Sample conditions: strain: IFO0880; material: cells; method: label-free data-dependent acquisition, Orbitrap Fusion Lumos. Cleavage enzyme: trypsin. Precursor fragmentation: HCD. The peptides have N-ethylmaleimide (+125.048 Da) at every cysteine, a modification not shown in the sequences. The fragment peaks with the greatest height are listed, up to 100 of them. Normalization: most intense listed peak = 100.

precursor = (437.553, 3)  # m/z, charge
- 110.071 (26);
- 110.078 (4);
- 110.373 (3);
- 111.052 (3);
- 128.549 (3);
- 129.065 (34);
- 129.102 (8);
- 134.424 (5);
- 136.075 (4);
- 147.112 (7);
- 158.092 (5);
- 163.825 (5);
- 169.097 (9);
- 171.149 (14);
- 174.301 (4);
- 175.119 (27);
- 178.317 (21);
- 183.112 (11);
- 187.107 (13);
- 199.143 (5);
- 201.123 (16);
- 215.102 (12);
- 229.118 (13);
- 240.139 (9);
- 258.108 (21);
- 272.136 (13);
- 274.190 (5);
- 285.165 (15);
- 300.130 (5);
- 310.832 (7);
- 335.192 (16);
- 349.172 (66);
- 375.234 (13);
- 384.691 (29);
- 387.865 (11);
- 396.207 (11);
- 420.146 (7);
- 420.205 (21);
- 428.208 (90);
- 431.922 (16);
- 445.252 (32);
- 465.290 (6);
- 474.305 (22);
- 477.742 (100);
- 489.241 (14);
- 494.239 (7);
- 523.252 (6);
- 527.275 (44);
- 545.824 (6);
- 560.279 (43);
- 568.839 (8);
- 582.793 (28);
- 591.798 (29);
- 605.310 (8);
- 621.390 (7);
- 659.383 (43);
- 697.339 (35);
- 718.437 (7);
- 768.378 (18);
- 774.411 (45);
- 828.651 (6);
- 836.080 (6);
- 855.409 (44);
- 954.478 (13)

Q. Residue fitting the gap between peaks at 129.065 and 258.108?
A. Here the gap is 129.043, a match for glutamate (E) with its residue mass of 129.043.

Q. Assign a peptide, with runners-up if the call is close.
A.
1) GAEVVSAHDGVNR (99%)

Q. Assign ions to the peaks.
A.
y(1): 175.119
y(4): 445.252
y(5): 560.279
y(6): 697.339
y(6)++: 349.172
y(7): 768.378
y(7)++: 384.691
y(8): 855.409
y(8)++: 428.208
y(9): 954.478
y(9)++: 477.742
y(10)++: 527.275
y(11)++: 591.798
b(2): 129.065
b(3): 258.108
y(1)-NH3: 158.092
y(2)-NH3: 272.136
y(11)-H2O++: 582.793
internal VS-H2O: 169.097
internal VV-CO: 171.149
internal VS: 187.107
internal VV: 199.143
internal EV-CO: 201.123
internal EV: 229.118
imm H: 110.071